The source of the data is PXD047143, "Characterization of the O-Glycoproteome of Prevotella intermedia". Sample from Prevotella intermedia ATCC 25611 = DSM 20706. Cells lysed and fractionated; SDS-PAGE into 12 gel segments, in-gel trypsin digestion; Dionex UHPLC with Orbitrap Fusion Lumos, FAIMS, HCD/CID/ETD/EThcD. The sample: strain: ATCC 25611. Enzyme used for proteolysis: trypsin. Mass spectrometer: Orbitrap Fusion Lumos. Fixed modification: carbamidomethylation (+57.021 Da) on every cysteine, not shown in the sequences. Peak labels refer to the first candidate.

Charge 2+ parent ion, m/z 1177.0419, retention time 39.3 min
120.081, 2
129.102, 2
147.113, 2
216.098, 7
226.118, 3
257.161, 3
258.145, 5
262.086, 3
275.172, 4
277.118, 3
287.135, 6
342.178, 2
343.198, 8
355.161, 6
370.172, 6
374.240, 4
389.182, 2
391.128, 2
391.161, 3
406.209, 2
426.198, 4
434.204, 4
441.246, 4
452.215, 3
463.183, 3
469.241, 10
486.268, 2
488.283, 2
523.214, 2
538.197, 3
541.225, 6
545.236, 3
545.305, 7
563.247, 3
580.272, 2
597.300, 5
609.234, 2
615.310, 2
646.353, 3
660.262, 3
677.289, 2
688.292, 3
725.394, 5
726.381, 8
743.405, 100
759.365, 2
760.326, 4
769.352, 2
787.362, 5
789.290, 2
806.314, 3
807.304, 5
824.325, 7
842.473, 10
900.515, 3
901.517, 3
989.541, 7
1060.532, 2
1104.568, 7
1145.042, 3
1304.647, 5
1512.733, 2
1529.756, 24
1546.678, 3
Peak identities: 743.41 y7; 1529.76 y14; 842.47 y8; 469.24 int. PTGNV; 726.38 y7-NH3; 545.31 y5; 989.54 y9; 216.10 b3; 824.33 b8; 1104.57 y10; 287.14 b4; 541.23 int. PQEAD; 355.16 int. PQE; 370.17 int. PTGN; 597.30 int. PTGNVQ; 1304.65 y12; 725.39 y7-H2O; 258.15 y2-NH3; 807.30 b8-NH3; 374.24 y3; 760.33 b8-CH4SO; 275.17 y2; 426.20 int. PQEA; 434.20 b5; 688.29 int. PQEADF; 806.31 b8-H2O; 1145.04 precursor-CH4SO^2+; 1546.68 b15-CH4SO; 391.16 int. FEN; 226.12 int. PQ; 563.25 b6; 463.18 int. EADF; 646.35 y6; 660.26 b7-NH3; 277.12 int. FE; 545.24 b6-H2O; 262.09 int. NM[Oxidation]; 538.20 int. FENM[Oxidation]; 257.16 y2-H2O; 406.21 a5; 120.08 immonium F; 147.11 y1; 677.29 b7; 129.10 y1-H2O; 1512.73 y14-NH3; 342.18 int. NVQ; 488.28 y4; 391.13 int. ENM[Oxidation]
Best match: SGAAFENM[Oxidation]PQEADFVPTGNVQK [very strong, 99%]
Formula: C101H153N27O36S
Error: +0.0 ppm
Matched intensity: 87%
Measured neutral mass: 2352.069 Da
Order not fixed by the main ion series: S1-A3, P9-Q10, E11-A12